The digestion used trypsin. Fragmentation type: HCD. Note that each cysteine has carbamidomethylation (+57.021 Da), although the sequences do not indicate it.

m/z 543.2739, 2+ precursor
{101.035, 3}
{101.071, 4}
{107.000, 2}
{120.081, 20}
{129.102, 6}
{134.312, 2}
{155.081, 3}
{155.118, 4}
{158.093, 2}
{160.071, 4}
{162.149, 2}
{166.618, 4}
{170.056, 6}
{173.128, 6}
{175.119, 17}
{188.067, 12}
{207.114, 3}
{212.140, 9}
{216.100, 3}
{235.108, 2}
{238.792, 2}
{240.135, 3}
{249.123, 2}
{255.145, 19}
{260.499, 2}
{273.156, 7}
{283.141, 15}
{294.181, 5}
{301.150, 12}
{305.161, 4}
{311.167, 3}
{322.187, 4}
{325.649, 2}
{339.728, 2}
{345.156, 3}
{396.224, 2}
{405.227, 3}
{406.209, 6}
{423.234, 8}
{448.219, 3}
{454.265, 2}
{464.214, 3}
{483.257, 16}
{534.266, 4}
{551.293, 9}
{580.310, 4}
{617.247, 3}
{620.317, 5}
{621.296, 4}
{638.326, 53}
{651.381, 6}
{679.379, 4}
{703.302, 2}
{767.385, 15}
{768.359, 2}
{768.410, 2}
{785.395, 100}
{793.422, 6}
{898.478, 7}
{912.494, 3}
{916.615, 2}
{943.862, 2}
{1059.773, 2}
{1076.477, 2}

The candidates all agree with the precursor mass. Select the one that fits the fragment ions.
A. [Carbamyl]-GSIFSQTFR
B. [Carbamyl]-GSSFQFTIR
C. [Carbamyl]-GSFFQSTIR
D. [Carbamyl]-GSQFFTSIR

Best fit: A
b and y ions matched: 11 for A, 4 for B, 4 for C and 4 for D.

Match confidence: near certain, 99%
Annotation:
785.40  y6
638.33  y5
120.08  immonium F
175.12  y1
767.39  y6-18
283.14  b3-18
301.15  b3
188.07  b2
551.29  y4
423.23  y3
273.16  a3
898.48  y7
406.21  y3-17
170.06  b2-18
620.32  y5-18
101.07  immonium Q
160.07  a2
322.19  y2
305.16  y2-17
534.27  p-18(2+)
621.30  y5-17
464.21  FSQT internal
405.23  y3-18
216.10  SQ internal
448.22  b4
101.04  b1
207.11  FS-28 internal
249.12  TF internal
235.11  FS internal
158.09  y1-17